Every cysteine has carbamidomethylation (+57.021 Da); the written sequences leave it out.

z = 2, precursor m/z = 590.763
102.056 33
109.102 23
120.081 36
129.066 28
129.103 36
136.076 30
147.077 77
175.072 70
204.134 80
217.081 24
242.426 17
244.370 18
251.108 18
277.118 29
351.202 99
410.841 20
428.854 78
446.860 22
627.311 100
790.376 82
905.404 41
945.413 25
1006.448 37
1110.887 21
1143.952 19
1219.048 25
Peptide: SSTDYFEFGK (0.99)
Theoretical neutral mass: 1179.5084 Da; Backbone bonds with an ion: 6 of 9; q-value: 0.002; Organism: Caenorhabditis elegans; Observed mass: 1179.511 Da
Peaks accounted for:
102.056 imm(E)
120.081 imm(F)
129.103 y1-H2O
136.076 imm(Y)
147.077 a2
175.072 b2
204.134 y2
217.081 int(TD)
277.118 int(FE)
351.202 y3
627.311 y5
790.376 y6
905.404 y7
1006.448 y8

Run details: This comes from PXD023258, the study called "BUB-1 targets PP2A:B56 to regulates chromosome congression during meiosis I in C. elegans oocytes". Origin (species): Caenorhabditis elegans. GFP-nanobody immunoprecipitation of GFP::BUB-1 from embryo lysate; SDS-PAGE, in-gel DTT/IAA reduction-alkylation and trypsin digestion; Zr-IMAC phosphopeptide enrichment; nanoLC C18 on Q Exactive Plus, DDA top 15; Mascot search. Recorded for this sample: material: embryo extract; genotype: endogenous GFP-tagged BUB-1; treatment: GFP nanobody pull-down. Enzyme used for proteolysis: trypsin. MS used: Q Exactive Plus.